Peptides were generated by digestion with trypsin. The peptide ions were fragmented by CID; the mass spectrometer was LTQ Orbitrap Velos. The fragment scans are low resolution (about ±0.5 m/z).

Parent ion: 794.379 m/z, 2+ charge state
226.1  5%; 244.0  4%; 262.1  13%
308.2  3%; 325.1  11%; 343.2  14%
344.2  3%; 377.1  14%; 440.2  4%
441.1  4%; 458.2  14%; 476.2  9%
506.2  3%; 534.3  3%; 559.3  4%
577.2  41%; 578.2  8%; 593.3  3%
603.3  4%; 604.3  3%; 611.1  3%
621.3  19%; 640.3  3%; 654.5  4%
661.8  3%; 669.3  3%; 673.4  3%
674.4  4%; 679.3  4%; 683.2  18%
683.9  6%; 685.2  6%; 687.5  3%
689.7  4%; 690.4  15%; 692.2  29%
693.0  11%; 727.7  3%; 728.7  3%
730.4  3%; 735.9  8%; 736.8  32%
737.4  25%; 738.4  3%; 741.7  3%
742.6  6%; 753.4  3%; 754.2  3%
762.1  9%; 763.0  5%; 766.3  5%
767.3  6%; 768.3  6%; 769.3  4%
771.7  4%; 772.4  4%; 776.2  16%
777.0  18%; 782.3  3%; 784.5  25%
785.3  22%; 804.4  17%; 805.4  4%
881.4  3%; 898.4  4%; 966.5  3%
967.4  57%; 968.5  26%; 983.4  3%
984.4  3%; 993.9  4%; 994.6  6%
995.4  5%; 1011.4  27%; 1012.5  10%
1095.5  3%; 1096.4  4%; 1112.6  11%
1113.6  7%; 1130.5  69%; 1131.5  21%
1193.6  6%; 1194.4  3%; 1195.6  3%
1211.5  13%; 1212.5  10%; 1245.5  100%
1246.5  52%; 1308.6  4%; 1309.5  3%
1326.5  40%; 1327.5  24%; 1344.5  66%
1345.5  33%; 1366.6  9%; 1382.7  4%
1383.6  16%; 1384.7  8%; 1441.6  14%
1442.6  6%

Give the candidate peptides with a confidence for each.
DKVDYYNITVDDK (0.99)

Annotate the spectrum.
y10+ = 1245.5 | y9+ = 1130.5 | y11+ = 1344.5 | y8+ = 967.4 | y10+ iso1 = 1246.5 | y5+ = 577.2 | b11+ = 1326.5 | y11+ iso1 = 1345.5 | y12++ = 736.8 | b8+ = 1011.4 | y8+ iso1 = 968.5 | y9+ iso1 = 1131.5 | b5+ = 621.3 | y7+ = 804.4 | y6+ = 690.4 | b12+ = 1441.6 | y3+ = 377.1 | b4+ = 458.2 | b3+ = 343.2 | y2+ = 262.1 | b10+ = 1211.5 | b9+ = 1112.6 | b3-H2O+ = 325.1 | b8+ iso1 = 1012.5 | b10+ iso1 = 1212.5 | y4+ = 476.2 | y5+ iso1 = 578.2 | b9+ iso1 = 1113.6 | b10-H2O+ = 1193.6 | b6-NH3+ = 767.3 | b12+ iso1 = 1442.6 | b6-H2O+ = 766.3 | b2-H2O+ = 226.1 | y7+ iso1 = 805.4 | b11-H2O+ = 1308.6 | b4-NH3+ = 441.1 | b7+ = 898.4 | b5-H2O+ = 603.3 | b4-H2O+ = 440.2 | y5-H2O+ = 559.3 | b9-NH3+ = 1095.5 | a8+ = 983.4 | a5+ = 593.3

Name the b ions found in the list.
b3, b4, b5, b7, b8, b9, b10, b11 and b12.

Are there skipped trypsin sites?
The missed-cleavage count is 1, with no cut after K2.

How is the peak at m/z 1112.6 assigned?
The peak at m/z 1112.6 comes from b9+, that is, the first 9 residues (DKVDYYNIT), charge 1+.